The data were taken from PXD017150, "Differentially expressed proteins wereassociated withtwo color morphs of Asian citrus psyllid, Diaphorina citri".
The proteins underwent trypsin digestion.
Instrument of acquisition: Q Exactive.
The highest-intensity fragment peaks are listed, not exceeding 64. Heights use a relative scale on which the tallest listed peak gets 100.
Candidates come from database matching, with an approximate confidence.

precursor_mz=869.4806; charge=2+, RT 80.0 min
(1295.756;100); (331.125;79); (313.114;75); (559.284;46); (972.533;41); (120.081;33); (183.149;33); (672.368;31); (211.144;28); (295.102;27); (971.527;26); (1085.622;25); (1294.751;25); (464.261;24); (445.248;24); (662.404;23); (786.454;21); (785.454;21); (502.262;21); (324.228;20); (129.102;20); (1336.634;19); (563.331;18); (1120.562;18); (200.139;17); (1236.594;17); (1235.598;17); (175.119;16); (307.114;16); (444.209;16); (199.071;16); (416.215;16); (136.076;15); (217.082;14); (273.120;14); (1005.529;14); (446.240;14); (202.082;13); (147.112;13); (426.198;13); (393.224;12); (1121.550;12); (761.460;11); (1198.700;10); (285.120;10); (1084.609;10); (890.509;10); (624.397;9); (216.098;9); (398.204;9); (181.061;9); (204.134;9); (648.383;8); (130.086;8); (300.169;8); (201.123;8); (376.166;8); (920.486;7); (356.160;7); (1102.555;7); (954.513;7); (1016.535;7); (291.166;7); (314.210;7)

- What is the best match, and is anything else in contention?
  ESNLPIIWLLGGPGSGK
Chance of being right: 0.99

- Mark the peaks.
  {"147.11": "y(1)", "204.13": "y(2)", "291.17": "y(3)", "502.26": "y(6)", "559.28": "y(7)", "672.37": "y(8)", "785.45": "y(9)", "971.53": "y(10)", "1084.61": "y(11)", "1294.75": "y(13)", "217.08": "b(2)", "331.13": "b(3)", "444.21": "b(4)", "129.10": "y(1)-H2O", "130.09": "y(1)-NH3", "954.51": "y(10)-NH3", "199.07": "b(2)-H2O", "313.11": "b(3)-H2O", "426.20": "b(4)-H2O", "416.22": "a(4)", "202.08": "int GSG", "324.23": "int LPI"}